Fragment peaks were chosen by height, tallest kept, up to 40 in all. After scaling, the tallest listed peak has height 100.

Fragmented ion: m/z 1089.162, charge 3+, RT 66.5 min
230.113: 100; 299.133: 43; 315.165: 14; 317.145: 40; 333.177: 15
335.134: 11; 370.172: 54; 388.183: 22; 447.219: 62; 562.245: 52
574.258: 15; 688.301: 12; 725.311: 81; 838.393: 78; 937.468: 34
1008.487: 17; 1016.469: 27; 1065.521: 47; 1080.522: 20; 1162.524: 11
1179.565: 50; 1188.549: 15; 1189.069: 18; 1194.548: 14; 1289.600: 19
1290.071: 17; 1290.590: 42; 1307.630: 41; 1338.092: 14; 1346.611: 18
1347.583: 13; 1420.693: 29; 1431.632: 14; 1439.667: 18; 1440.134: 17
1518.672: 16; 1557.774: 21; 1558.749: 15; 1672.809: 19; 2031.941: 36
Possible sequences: {"TQSAWNSDSEKPFDDHLQNGAVLYDNEGK": "almost certain"}
Elemental formula: C140H205N39O52
Theoretical neutral mass: 3264.4596 Da
Backbone bonds with an ion: 21 of 28
Order not fixed by the main ion series: T1-Q2, S7-D8, S9-E10, P12-D14, E27-K29
Annotated peaks:
b2: 230.113
y6: 725.311
y7: 838.393
y4: 447.219
b4-H2O: 370.172
y5: 562.245
y11: 1179.565
y10: 1065.521
b3-H2O: 299.133
y12-NH3: 1290.590
y12: 1307.630
b3: 317.145
y18: 2031.941
y8: 937.468
y13: 1420.693
y18²⁺: 1016.469
b4: 388.183
y14: 1557.774
y19²⁺: 1080.522
y15: 1672.809
y23²⁺: 1289.600
y25²⁺: 1439.667
y24²⁺: 1346.611
y9: 1008.487
y27²⁺: 1518.672
y21²⁺: 1188.549
y3: 333.177
b5: 574.258
y24-NH3²⁺: 1338.092
y3-H2O: 315.165
b6: 688.301
y11-NH3: 1162.524

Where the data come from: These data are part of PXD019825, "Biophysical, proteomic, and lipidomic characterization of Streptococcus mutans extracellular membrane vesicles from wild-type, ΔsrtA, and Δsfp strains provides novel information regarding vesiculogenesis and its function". Sample organism: Streptococcus mutans serotype C. Sample conditions: material: cytoplasmic membrane; medium: Terleckyj defined medium; genotype: srtA deletion. Cleavage enzyme: trypsin. The instrument was Q Exactive HF.